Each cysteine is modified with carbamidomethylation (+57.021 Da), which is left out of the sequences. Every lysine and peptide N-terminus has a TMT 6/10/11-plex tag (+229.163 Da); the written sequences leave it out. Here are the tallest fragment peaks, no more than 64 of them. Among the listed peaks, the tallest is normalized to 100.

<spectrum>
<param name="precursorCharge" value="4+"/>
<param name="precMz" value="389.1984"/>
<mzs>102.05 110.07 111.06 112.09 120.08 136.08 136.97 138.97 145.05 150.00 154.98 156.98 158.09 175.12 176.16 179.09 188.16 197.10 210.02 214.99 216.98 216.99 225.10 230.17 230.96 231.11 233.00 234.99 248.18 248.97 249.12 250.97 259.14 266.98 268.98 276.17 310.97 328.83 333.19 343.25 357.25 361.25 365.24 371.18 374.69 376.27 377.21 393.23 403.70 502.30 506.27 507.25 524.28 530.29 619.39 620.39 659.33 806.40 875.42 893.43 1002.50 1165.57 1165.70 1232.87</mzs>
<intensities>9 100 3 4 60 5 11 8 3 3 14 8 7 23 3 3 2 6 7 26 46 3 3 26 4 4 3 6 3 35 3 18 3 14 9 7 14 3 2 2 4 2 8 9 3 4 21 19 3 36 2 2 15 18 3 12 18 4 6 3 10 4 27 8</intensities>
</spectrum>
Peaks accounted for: 175.12 -> y1 +R; 276.17 -> y2 +T; 377.21 -> y3 +T; 524.28 -> y4 +F; 374.69 -> y6^2 +SH; 393.23 -> b1 +Y; 530.29 -> b2 +H; 659.33 -> b3 +E; 806.40 -> b4 +F; 403.70 -> b4^2; 893.43 -> b5 +S; 158.09 -> y1-17; 259.14 -> y2-17; 506.27 -> y4-18; 507.25 -> y4-17; 875.42 -> b5-18; 365.24 -> a1; 502.30 -> a2; 197.10 -> SH-28 internal; 225.10 -> SH internal; 231.11 -> FT-18 internal; 249.12 -> FT internal; 102.05 -> imm E; 110.07 -> imm H; 112.09 -> imm R-17; 120.08 -> imm F; 136.08 -> imm Y; 230.17 -> cleaved tag
What it could be:
* YHEFSHFTTR - 99%
Mods: only the fixed ones
Theoretical neutral mass: 1552.7626 Da
Share of listed intensity explained: 55%
Cleavages seen: 9 of 9
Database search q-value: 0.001
Order taken from the database: none

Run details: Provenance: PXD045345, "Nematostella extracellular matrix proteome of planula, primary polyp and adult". The sample originates from Nematostella vectensis. Experimental condition: material: decellularized mesoglea (extracellular matrix). Peptides were generated by digestion with trypsin. Acquired on Q Exactive.